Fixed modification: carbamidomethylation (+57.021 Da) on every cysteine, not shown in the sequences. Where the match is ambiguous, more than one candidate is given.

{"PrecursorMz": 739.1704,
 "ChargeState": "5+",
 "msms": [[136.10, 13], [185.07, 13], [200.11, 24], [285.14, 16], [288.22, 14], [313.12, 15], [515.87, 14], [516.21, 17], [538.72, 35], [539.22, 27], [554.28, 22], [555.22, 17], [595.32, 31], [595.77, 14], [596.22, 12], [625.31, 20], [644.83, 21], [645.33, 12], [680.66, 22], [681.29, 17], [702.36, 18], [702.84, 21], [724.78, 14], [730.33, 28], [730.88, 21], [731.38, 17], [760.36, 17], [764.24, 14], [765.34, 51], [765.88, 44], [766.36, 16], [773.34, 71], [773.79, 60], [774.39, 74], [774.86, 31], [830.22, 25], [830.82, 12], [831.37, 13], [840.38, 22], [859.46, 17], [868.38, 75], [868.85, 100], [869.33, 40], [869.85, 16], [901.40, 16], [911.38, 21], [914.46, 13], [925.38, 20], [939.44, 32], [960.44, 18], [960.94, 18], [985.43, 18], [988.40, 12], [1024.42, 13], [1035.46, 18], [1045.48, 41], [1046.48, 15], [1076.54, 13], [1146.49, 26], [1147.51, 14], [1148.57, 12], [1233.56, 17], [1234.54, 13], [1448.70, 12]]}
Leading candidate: GRPTVEAEVHLVN(deam)GSMGLAQVPSGASTGSFEAHELR, 0.90
Modifications: deamidation on N13
Molecular formula: C157H251N47O54S
Calculated monoisotopic mass: 3690.8060 Da
Error: +2.6 ppm
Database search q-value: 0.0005
Annotation:
  868.85 b17++
  774.39 b15++
  773.34 y15++
  1045.48 y9
  538.72 b10++
  939.44 b9
  595.32 b11++
  1146.49 y10
  840.38 b8
  554.28 y4
  730.88 b14++
  702.84 b13++
  644.83 b12++
  625.31 y5
  960.94 b19++
  681.29 y13++
  1233.56 y11
  901.40 y7
  1046.48 y9 isotope
  313.12 y5++
  724.78 y14++
  1147.51 y10 isotope
  288.22 y2
  1076.54 b10
  1234.54 y11 isotope
  1024.42 b20++
  1448.70 y14
  988.40 y8

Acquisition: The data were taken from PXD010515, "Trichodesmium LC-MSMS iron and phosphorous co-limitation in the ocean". The sample analysed here came from Trichodesmium erythraeum IMS101. Sample details: strain: IMS101. Digested with trypsin. Instrument for these spectra: Orbitrap Fusion. Expect fragment mass errors of up to 0.5 m/z.